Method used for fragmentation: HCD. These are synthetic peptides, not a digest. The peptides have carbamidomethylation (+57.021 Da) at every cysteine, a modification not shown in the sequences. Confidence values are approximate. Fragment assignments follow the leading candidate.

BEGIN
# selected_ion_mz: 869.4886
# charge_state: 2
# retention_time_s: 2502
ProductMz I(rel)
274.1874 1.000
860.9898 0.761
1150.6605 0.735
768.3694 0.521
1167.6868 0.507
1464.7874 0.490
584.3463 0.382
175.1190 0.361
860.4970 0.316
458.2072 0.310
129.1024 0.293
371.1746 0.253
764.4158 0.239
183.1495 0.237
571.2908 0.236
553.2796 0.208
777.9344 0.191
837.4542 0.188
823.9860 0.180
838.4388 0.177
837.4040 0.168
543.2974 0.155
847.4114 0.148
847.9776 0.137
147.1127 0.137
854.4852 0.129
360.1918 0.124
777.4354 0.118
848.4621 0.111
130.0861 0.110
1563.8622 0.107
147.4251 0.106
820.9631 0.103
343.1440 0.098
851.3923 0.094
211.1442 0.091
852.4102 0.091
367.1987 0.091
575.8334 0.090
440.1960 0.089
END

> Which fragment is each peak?
175.12 y1; 183.15 a2; 211.14 b2; 274.19 y2; 371.17 b3; 440.20 b4-H2O; 458.21 b4; 543.30 a5; 553.28 b5-H2O; 571.29 b5; 575.83 y10-NH3(2+); 584.35 y10(2+); 764.42 y13(2+); 820.96 y14(2+); 860.50 y7; 1150.66 y10-NH3; 1167.69 y10; 1464.79 b13; 1563.86 b14

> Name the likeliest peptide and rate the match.
PICSLPPLLTRSEVR
P(correct): 0.99

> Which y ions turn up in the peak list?
y1, y2, y7, y10, y13 and y14.

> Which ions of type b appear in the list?
b2, b3, b4, b5, b13 and b14.

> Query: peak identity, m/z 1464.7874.
m/z 1464.7874 represents b13, namely the first 13 residues (PICSLPPLLTRSE), charge 1+.